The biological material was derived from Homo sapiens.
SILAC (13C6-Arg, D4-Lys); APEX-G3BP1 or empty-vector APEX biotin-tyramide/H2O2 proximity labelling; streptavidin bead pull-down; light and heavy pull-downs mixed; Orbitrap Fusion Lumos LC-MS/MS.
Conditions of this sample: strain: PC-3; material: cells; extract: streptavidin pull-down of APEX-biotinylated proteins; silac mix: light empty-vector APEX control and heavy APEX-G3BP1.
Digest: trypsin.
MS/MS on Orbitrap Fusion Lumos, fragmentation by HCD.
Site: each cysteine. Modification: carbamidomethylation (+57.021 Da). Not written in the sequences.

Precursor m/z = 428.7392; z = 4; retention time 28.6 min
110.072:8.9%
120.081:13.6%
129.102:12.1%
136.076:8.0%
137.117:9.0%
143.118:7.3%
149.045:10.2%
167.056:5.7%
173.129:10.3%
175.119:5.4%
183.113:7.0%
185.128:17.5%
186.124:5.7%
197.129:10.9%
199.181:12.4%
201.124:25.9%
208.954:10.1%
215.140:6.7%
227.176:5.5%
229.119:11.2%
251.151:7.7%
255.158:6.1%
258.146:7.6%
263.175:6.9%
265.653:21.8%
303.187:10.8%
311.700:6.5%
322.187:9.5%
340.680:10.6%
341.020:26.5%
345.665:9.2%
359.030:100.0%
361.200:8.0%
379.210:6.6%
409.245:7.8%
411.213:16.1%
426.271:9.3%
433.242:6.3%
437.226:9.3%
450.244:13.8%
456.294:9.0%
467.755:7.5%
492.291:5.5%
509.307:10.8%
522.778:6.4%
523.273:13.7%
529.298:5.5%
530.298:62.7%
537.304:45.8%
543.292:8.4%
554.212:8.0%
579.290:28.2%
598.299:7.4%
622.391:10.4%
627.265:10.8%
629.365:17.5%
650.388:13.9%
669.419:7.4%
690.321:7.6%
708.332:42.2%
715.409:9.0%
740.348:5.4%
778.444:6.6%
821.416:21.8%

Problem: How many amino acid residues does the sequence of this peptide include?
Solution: Residues: 13.

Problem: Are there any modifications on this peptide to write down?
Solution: Yes, it is modified: a heavy SILAC label on R2 and a heavy SILAC label on R13.

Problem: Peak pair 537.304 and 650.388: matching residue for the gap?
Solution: Difference 113.084, in line with leucine or isoleucine (L/I) (residue mass 113.084).

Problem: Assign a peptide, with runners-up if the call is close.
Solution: LR[Label:13C(6)15N(4)]EQLQLLEEQHR[Label:13C(6)15N(4)], very high, 99%

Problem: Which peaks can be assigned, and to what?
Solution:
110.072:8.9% Imm-H
120.081:13.6% ?
129.102:12.1% ?
136.076:8.0% ?
137.117:9.0% ?
143.118:7.3% ?
149.045:10.2% ?
167.056:5.7% ?
173.129:10.3% ?
175.119:5.4% ?
183.113:7.0% ?
185.128:17.5% y1
186.124:5.7% ?
197.129:10.9% ?
199.181:12.4% ?
201.124:25.9% ?
208.954:10.1% ?
215.140:6.7% ?
227.176:5.5% ?
229.119:11.2% ?
251.151:7.7% ?
255.158:6.1% ?
258.146:7.6% ?
263.175:6.9% b2-NH3
265.653:21.8% ?
303.187:10.8% ?
311.700:6.5% ?
322.187:9.5% y2
340.680:10.6% ?
341.020:26.5% ?
345.665:9.2% y5-H2O++
359.030:100.0% ?
361.200:8.0% ?
379.210:6.6% ?
409.245:7.8% b3
411.213:16.1% y6++
426.271:9.3% ?
433.242:6.3% ?
437.226:9.3% ?
450.244:13.8% y3
456.294:9.0% ?
467.755:7.5% y7++
492.291:5.5% ?
509.307:10.8% a4
522.778:6.4% y8-H2O++
523.273:13.7% y8-NH3++
529.298:5.5% ?
530.298:62.7% ?
537.304:45.8% b4
543.292:8.4% ?
554.212:8.0% ?
579.290:28.2% y4
598.299:7.4% ?
622.391:10.4% a5
627.265:10.8% ?
629.365:17.5% ?
650.388:13.9% b5
669.419:7.4% ?
690.321:7.6% y5-H2O
708.332:42.2% y5
715.409:9.0% ?
740.348:5.4% ?
778.444:6.6% b6
821.416:21.8% y6

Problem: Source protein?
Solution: Plectin (PLEC, Q15149), residues 2731 to 2743.